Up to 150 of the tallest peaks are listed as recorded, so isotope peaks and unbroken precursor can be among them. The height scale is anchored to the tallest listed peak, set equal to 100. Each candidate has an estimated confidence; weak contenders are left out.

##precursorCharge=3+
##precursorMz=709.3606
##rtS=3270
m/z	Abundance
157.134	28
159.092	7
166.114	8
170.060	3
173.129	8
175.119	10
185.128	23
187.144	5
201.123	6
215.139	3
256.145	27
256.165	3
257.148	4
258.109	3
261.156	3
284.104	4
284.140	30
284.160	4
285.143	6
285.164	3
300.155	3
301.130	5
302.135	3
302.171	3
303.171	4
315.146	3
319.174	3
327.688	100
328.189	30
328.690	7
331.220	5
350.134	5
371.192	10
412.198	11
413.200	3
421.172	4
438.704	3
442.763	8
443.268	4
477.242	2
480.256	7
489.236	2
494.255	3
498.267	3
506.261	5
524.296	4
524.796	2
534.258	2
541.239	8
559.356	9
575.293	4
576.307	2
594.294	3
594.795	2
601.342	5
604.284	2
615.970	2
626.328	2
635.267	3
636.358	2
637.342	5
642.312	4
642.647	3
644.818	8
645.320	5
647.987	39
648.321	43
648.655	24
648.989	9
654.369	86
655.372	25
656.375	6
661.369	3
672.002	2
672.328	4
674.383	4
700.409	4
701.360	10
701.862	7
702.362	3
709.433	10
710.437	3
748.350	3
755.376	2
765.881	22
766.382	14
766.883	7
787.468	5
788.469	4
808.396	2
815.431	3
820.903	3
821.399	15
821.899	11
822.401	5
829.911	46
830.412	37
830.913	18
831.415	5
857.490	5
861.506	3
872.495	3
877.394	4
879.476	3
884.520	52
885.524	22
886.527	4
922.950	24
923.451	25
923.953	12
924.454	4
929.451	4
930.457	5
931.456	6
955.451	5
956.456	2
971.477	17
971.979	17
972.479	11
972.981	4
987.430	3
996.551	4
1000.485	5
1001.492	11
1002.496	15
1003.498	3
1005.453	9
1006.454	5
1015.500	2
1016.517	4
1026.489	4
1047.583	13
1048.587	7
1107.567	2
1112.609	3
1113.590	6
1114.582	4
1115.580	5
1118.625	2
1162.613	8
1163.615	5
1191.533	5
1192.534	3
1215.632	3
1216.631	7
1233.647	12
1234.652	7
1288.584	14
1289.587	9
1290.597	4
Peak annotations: y1+ = 175.119, y2+ = 331.220, y2++ = 166.114, y5+ = 654.369, y5++ = 327.688, y8++ = 494.255, y10++ = 594.294, y11++ = 644.818, y12++ = 701.360, y13++ = 765.881, y14++ = 829.911, y15++ = 922.950, y16++ = 971.477, y16+++ = 647.987, b2+ = 185.128, y5-H2O+ = 636.358, y5-NH3+ = 637.342, y5-NH3++ = 319.174, y14-H2O++ = 820.903, y14-NH3++ = 821.399, a2+ = 157.134, internal-LT-CO = 187.144, internal-LT = 215.139, internal-PW-CO = 256.145, internal-QE = 258.109, internal-PW = 284.140, internal-TAE = 302.135, internal-WQ = 315.146, internal-QEL = 371.192, internal-PWQ = 412.198, internal-PPER = 480.256, internal-PWQE = 541.239, internal-PWQELT = 755.376, Imm-W = 159.092, internal-PW-CO iso1 = 257.148, internal-PW iso1 = 285.143, y5++ iso1 = 328.189, y5++ iso2 = 328.690, internal-PWQ iso1 = 413.200, y10++ iso1 = 594.795, y11++ iso1 = 645.320, y16+++ iso1 = 648.321, y16+++ iso2 = 648.655, y16+++ iso3 = 648.989, y5+ iso1 = 655.372, y5+ iso2 = 656.375, y12++ iso1 = 701.862, y12++ iso2 = 702.362, y13++ iso1 = 766.382, y13++ iso2 = 766.883, y14-NH3++ iso1 = 821.899, y14-NH3++ iso2 = 822.401, y14++ iso1 = 830.412, y14++ iso2 = 830.913, y14++ iso3 = 831.415, y15++ iso1 = 923.451, y15++ iso2 = 923.953, y15++ iso3 = 924.454, y16++ iso1 = 971.979, y16++ iso2 = 972.479, y16++ iso3 = 972.981
Ranked matches: {"LAPWQELTAEAFDPPERR": 0.99}
Modified residues: none; Formula: C96H144N26O29; Calculated monoisotopic mass: 2125.0593 Da; Precursor error: +0.3 ppm; Cleavages seen: 11 of 17; Source protein: Putative OxPP cycle protein OpcA (opcA, P73720); Protein positions: 294-311; Residues the ladder does not order: L1-A2, A9-E10, A11-D13, P14-E16

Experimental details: Sample: Synechocystis sp. PCC 6803 substr. GT-I. Digestion: trypsin. Setup: Q Exactive HF, HCD.